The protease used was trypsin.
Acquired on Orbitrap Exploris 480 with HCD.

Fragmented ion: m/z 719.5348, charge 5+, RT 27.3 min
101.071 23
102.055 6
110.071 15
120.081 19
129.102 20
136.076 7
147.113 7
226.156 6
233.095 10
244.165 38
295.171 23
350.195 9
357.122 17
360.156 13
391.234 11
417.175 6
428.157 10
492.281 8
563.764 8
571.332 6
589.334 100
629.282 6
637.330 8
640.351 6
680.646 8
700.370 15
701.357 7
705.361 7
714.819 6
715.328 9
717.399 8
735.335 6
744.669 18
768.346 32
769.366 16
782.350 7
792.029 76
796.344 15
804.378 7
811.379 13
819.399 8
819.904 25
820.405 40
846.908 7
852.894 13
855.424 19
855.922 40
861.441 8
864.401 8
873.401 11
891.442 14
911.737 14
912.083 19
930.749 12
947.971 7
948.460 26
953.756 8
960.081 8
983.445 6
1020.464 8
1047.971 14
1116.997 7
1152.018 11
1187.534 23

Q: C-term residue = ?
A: That is lysine (K).

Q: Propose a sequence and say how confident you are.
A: ACIYTGRHSHMNGYLFNEHAAPFDGSQPTFPK
Estimated probability: 0.99

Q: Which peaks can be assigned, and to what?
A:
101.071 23 imm Q
102.055 6 imm E
110.071 15 imm H
120.081 19 imm F
129.102 20 y_1-H2O
136.076 7 imm Y
147.113 7 y_1
226.156 6 y_2-H2O
233.095 10 ?
244.165 38 y_2
295.171 23 y_5++
350.195 9 y_6-H2O++
357.122 17 ?
360.156 13 int(PFD)
391.234 11 y_3
417.175 6 int(PFDG)
428.157 10 ?
492.281 8 y_4
563.764 8 b_10++
571.332 6 y_5-H2O
589.334 100 y_5
629.282 6 b_11++
637.330 8 ?
640.351 6 ?
680.646 8 ?
700.370 15 y_6-NH3
701.357 7 ?
705.361 7 ?
714.819 6 b_13++
715.328 9 ?
717.399 8 y_6
735.335 6 ?
744.669 18 b_19+++
768.346 32 b_20+++
769.366 16 ?
782.350 7 ?
792.029 76 b_21+++
796.344 15 b_14++
804.378 7 ?
811.379 13 ?
819.399 8 ?
819.904 25 ?
820.405 40 ?
846.908 7 ?
852.894 13 b_15++
855.424 19 ?
855.922 40 ?
861.441 8 y_8
864.401 8 ?
873.401 11 b_23+++
891.442 14 ?
911.737 14 b_24+++
912.083 19 ?
930.749 12 b_25+++
947.971 7 ?
948.460 26 ?
953.756 8 ?
960.081 8 ?
983.445 6 b_17++
1020.464 8 ?
1047.971 14 b_18++
1116.997 7 ?
1152.018 11 b_20++
1187.534 23 b_21++

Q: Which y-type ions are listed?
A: y1, y2, y3, y4, y5, y6 and y8.

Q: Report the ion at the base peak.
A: The signal at m/z 589.334 corresponds to y_5, namely the last 5 residues (PTFPK), charge 1+.